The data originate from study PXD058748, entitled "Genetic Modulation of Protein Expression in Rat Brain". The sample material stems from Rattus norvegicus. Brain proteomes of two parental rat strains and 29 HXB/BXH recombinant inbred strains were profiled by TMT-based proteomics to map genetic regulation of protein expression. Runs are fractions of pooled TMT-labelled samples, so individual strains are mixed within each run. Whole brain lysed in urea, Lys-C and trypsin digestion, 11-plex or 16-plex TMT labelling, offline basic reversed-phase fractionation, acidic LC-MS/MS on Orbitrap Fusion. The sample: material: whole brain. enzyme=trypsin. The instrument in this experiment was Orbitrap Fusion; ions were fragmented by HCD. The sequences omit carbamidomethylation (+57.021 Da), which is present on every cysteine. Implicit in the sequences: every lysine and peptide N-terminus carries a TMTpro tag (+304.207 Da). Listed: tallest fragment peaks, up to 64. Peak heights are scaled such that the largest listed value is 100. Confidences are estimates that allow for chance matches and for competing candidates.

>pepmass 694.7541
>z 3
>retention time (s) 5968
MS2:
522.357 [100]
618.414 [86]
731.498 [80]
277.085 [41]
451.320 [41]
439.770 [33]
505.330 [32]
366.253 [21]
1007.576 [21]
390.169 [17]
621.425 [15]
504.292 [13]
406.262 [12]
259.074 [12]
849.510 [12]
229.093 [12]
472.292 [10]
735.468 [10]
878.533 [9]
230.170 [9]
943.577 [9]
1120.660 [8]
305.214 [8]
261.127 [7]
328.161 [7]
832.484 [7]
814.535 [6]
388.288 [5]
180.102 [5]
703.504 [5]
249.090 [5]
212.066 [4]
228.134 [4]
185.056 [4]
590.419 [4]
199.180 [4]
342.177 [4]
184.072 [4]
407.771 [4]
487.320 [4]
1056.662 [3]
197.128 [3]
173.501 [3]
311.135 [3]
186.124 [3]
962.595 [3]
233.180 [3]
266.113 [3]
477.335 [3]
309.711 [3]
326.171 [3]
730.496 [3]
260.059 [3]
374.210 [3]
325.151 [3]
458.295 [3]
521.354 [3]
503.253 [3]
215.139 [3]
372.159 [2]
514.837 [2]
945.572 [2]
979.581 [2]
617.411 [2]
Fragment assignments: 522.357 y2; 618.414 b3; 731.498 b4; 277.085 int M[+15.9949]E; 451.320 y1; 505.330 b2; 1007.576 b6; 390.169 int IM[+15.9949]E; 621.425 y3; 406.262 b1; 259.074 int M[+15.9949]E-H2O; 849.510 y5; 229.093 int NN; 735.468 y4; 878.533 b5; 943.577 b6-CH4SO; 1120.660 b7; 305.214 cleaved tag; 261.127 int IM[+15.9949]; 328.161 int NNV; 832.484 y5-NH3; 814.535 b5-CH4SO; 703.504 a4; 249.090 int M[+15.9949]E-CO; 228.134 int IN; 590.419 a3; 342.177 int INN; 487.320 b2-H2O; 1056.662 b7-CH4SO; 962.595 y6; 477.335 a2; 374.210 int LIM[+15.9949]; 503.253 int LIM[+15.9949]E; 372.159 int IM[+15.9949]E-H2O; 945.572 y6-NH3; 979.581 a6
What it could be: {"TVLIM[+15.9949]ELINNVAK": "near certain"}
PTMs: oxidation on M5
Molecular formula: C81[13C]14H166N18[15N]4O26S
Mass error: -0.5 ppm
Matched intensity: 79%
Bonds covered: 12 of 12
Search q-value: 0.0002
Observed mass: 2081.240 Da
Stretches of unproven order: none